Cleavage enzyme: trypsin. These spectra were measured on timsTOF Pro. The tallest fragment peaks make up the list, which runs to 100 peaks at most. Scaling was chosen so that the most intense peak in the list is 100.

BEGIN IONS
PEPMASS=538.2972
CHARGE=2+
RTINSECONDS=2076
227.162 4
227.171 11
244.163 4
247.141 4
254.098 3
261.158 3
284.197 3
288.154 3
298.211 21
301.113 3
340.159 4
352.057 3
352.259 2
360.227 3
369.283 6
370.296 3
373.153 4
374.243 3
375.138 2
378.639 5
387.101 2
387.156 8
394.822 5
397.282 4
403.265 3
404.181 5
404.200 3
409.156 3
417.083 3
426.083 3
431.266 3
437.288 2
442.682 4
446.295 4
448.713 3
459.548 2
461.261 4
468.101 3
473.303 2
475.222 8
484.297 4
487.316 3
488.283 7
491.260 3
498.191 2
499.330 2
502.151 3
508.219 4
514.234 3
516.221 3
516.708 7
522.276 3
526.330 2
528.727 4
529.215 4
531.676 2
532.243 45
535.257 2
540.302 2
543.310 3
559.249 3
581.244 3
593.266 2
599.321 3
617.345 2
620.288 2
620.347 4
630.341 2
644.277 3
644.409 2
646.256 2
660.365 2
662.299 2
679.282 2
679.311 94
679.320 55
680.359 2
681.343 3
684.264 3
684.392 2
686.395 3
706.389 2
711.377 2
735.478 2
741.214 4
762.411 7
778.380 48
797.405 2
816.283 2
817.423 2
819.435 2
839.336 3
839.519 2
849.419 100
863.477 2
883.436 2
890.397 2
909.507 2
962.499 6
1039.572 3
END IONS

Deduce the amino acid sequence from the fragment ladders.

Precursor at m/z 538.2972 and 2+, hence neutral mass 1074.580 Da.

The y series is read from the C-terminus and starts from water plus a proton (19.018):
y ion 404.181: +385.163 = an unresolved gap
y ion 475.222: +71.041 = A
y ion 532.243: +57.021 = G
y ion 679.320: +147.077 = F
y ion 778.380: +99.060 = V
y ion 849.419: +71.039 = A
y ion 962.499: +113.080 = L/I
What remains between the final y ion and the whole peptide (MH+)? 113.09 = L/I

From a start of one proton (1.007), the b ions read from the N-terminal end:
b2 227.171: +226.164 = a gap consistent with L/I + L/I
b3 298.211: +71.040 = A
b4 397.282: +99.071 = V

Putting the steps together: LLAVFGA{385.163}. This is not a full sequence. I and L are not distinguished.

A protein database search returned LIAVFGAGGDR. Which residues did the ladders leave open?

385.163 Da is GGDR, whose residues add up to 385.171.
Calculated mass 1074.582 Da; observed 1074.580 Da.

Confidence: 99%
Interpreted peaks:
| m/z | ion |
|---|---|
| 227.17 | b(2) |
| 247.14 | internal-VF |
| 284.20 | internal-IAV |
| 298.21 | b(3) |
| 301.11 | internal-AGGD |
| 340.16 | y(7) 2+ |
| 369.28 | a(4) |
| 387.16 | y(4)-NH3 |
| 397.28 | b(4) |
| 404.18 | y(4) |
| 431.27 | internal-IAVF |
| 475.22 | y(5) |
| 514.23 | y(6)-H2O |
| 526.33 | b(5)-H2O |
| 532.24 | y(6) |
| 679.32 | y(7) |
| 778.38 | y(8) |
| 849.42 | y(9) |
| 962.50 | y(10) |